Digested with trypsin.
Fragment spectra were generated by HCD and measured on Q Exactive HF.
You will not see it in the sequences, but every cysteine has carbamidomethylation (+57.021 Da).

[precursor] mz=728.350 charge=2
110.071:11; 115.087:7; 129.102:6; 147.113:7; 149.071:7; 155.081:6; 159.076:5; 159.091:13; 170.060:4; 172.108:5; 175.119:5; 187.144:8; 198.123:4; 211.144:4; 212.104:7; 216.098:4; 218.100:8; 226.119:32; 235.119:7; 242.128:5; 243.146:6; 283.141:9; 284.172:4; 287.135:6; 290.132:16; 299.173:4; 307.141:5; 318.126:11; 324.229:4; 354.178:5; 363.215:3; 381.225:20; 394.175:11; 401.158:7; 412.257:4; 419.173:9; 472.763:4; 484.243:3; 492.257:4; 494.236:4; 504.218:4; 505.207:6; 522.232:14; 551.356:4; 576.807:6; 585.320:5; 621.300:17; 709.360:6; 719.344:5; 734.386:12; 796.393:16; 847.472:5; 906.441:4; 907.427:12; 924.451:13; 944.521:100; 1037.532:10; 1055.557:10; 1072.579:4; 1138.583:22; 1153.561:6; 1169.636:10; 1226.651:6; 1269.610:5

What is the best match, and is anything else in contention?
- WMTIQSAEQPHK (confidence 0.90)

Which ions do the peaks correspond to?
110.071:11 Imm-H; 115.087:7 unassigned; 129.102:6 y1-H2O; 147.113:7 y1; 149.071:7 unassigned; 155.081:6 unassigned; 159.076:5 unassigned; 159.091:13 Imm-W; 170.060:4 unassigned; 172.108:5 unassigned; 175.119:5 unassigned; 187.144:8 unassigned; 198.123:4 unassigned; 211.144:4 unassigned; 212.104:7 unassigned; 216.098:4 unassigned; 218.100:8 unassigned; 226.119:32 unassigned; 235.119:7 unassigned; 242.128:5 unassigned; 243.146:6 unassigned; 283.141:9 unassigned; 284.172:4 y2; 287.135:6 QSA internal; 290.132:16 a2; 299.173:4 unassigned; 307.141:5 unassigned; 318.126:11 b2; 324.229:4 unassigned; 354.178:5 unassigned; 363.215:3 y3-H2O; 381.225:20 y3; 394.175:11 unassigned; 401.158:7 b3-H2O; 412.257:4 unassigned; 419.173:9 b3; 472.763:4 unassigned; 484.243:3 unassigned; 492.257:4 y4-NH3; 494.236:4 unassigned; 504.218:4 unassigned; 505.207:6 unassigned; 522.232:14 unassigned; 551.356:4 unassigned; 576.807:6 unassigned; 585.320:5 unassigned; 621.300:17 y5-NH3; 709.360:6 y6; 719.344:5 prec-H2O^2+; 734.386:12 unassigned; 796.393:16 y7; 847.472:5 unassigned; 906.441:4 y8-H2O; 907.427:12 y8-NH3; 924.451:13 y8; 944.521:100 unassigned; 1037.532:10 y9; 1055.557:10 unassigned; 1072.579:4 unassigned; 1138.583:22 y10; 1153.561:6 unassigned; 1169.636:10 unassigned; 1226.651:6 unassigned; 1269.610:5 y11